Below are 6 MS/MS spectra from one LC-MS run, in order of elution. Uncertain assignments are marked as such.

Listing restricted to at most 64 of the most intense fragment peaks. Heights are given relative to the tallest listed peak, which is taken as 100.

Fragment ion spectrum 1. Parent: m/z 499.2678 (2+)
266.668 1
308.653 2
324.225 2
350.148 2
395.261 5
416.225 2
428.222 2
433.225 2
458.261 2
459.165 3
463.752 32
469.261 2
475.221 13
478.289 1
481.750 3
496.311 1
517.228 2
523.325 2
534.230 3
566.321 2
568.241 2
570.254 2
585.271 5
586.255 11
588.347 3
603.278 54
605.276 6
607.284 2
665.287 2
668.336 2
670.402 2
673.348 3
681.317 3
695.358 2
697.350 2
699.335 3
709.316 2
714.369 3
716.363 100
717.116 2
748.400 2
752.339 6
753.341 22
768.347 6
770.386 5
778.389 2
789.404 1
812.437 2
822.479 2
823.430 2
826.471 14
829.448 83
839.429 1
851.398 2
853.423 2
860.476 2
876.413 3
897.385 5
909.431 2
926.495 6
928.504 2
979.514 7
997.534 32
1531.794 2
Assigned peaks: 475.221: y4+, 603.278: y5+ +Q, 716.363: y6+ +L, 829.448: y7+ +L, 926.495: y8+ +P, 463.752: y8++, 395.261: b4+, 523.325: b5+ +Q, 823.430: b8+ +NEG, 585.271: y5-H2O+, 586.255: y5-NH3+, 699.335: y6-NH3+, 748.400: b7-H2O+, 997.534: p+, 324.225: internal-PLL, 566.321: internal-PLLQN
Best hit: APLLQNEGR
Assignment confidence: 0.99
Lower-ranked matches: none
PTMs: none; Share of listed intensity explained: 70%; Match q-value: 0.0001; Source protein: Major facilitator superfamily (MFS) profile domain-containing protein (PDIGIT_LOCUS2994, A0A9W4U4Z9); Precursor neutral mass: 996.521 Da

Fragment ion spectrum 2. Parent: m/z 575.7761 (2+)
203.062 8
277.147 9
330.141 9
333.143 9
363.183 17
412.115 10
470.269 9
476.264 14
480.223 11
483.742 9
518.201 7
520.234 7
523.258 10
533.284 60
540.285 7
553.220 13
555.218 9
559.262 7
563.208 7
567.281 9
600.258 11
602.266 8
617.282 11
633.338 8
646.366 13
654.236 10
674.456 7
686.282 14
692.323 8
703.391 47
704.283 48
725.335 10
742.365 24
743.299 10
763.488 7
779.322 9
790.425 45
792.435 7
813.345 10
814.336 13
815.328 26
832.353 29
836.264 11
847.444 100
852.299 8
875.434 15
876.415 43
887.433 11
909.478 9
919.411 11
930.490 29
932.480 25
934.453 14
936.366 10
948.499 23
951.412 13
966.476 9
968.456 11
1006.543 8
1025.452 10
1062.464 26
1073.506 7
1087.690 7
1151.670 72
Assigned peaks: 363.183: y3+ +SEK, 476.264: y4+ +I, 533.284: y5+ +G, 646.366: y6+ +L, 703.391: y7+ +G, 790.425: y8+ +S, 847.444: y9+ +G, 948.499: y10+ +T, 203.062: b2+ +SD, 930.490: y10-H2O+, 523.258: y11-H2O++, 600.258: b7-H2O+
Best hit: SDTGSGLGISEK
Assignment confidence: 0.99
Lower-ranked matches: none
PTMs: none; Share of listed intensity explained: 35%; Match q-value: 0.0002; Source protein: GRIP domain-containing protein (PDIGIT_LOCUS11855, A0A9W4XV08); Precursor neutral mass: 1149.538 Da

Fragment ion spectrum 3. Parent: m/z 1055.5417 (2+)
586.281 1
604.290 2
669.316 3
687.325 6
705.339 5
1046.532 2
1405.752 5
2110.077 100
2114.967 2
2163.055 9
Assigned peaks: 1405.752: y15+, 604.290: b7+, 705.339: b8+ +T, 586.281: b7-H2O+, 687.325: b8-H2O+, 1046.532: p-H2O++, 2110.077: p+
Best hit: TAATSATTPAGTSTVSTVASTVK
Assignment confidence: 0.60
Lower-ranked matches: none
Precursor neutral mass: 2109.069 Da

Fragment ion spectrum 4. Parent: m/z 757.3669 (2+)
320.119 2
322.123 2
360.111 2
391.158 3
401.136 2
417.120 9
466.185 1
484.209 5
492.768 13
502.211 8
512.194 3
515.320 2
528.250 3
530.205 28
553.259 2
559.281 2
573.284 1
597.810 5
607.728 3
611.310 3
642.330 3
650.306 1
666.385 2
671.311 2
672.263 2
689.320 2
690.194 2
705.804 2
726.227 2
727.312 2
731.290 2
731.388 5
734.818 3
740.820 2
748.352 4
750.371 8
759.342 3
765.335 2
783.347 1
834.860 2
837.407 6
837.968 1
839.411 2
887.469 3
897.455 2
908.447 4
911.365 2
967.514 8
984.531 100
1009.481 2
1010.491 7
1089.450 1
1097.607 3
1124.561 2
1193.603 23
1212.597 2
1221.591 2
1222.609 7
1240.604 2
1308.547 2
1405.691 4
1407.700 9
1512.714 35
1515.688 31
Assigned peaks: 515.320: y5+, 731.388: y7+ +TD, 887.469: y9+ +GV, 984.531: y10+ +P, 492.768: y10++, 1097.607: y11+ +I, 417.120: b4+, 530.205: b5+ +I, 783.347: b8+ +PGV, 967.514: y10-NH3+, 597.810: y12-H2O++, 512.194: b5-H2O+, 765.335: b8-H2O+, 502.211: a5+, 748.352: p-H2O++
Best hit: GDEDIPGVTDTVAPK
Assignment confidence: 0.90
Lower-ranked matches: none
PTMs: none; Share of listed intensity explained: 47%; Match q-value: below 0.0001; Source protein: 40S ribosomal protein S6 (PDIGIT_LOCUS12366, A0A9W4XSN9); Precursor neutral mass: 1512.719 Da

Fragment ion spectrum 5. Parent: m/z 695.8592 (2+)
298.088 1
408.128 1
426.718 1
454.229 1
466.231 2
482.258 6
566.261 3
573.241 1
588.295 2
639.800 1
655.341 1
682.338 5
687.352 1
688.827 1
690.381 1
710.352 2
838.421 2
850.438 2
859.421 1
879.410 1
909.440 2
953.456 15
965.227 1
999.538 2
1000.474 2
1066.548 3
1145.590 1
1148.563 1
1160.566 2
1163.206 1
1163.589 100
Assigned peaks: 482.258: y4+, 838.421: y7+ +QID, 953.456: y8+ +D, 1066.548: y9+ +I, 1163.589: y10+ +P, 1145.590: y10-H2O+, 687.352: p-NH3++, 454.229: internal-PIDQ, 682.338: internal-PIDQID
Best hit: NIPIDQIDSTFK
Assignment confidence: 0.90
Lower-ranked matches: none
PTMs: none; Share of listed intensity explained: 80%; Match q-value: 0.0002; Source protein: allantoicase (PDIGIT_LOCUS8149, A0A9W4UI12); Precursor neutral mass: 1389.704 Da

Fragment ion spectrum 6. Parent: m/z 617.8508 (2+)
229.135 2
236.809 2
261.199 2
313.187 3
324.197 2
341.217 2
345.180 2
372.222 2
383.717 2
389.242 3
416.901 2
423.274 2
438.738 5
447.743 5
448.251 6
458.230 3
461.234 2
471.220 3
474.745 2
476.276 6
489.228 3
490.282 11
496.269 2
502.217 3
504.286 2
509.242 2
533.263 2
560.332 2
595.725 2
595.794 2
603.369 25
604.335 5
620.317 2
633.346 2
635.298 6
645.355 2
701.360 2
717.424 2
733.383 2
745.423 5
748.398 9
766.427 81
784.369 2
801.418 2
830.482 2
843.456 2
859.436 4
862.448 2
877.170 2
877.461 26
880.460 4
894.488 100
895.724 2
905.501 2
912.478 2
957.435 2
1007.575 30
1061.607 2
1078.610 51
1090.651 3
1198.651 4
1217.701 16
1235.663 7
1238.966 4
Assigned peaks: 389.242: y3+ +EIK, 490.282: y4+ +T, 603.369: y5+ +L, 766.427: y6+ +Y, 383.717: y6++, 894.488: y7+ +Q, 447.743: y7++, 1007.575: y8+ +L, 504.286: y8++, 1078.610: y9+ +A, 341.217: b4+, 745.423: b7+ +QYL, 877.461: y7-NH3+, 438.738: y7-H2O++, 1061.607: y9-NH3+, 717.424: a7+, 313.187: internal-ALQ
Best hit: GVALQYLTEIK
Assignment confidence: 0.99
Lower-ranked matches: none
PTMs: none; Share of listed intensity explained: 71%; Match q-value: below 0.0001; Source protein: Polyketide synthase (PDIGIT_LOCUS13722, A0A9W4USX0); Precursor neutral mass: 1233.687 Da

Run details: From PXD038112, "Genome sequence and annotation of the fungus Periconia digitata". The sample material stems from Periconia digitata. Experimental condition: strain: Y3 (CNCM I-4278); material: mycelium. Peptides were produced with trypsin as the protease. Spectra were acquired on timsTOF Pro.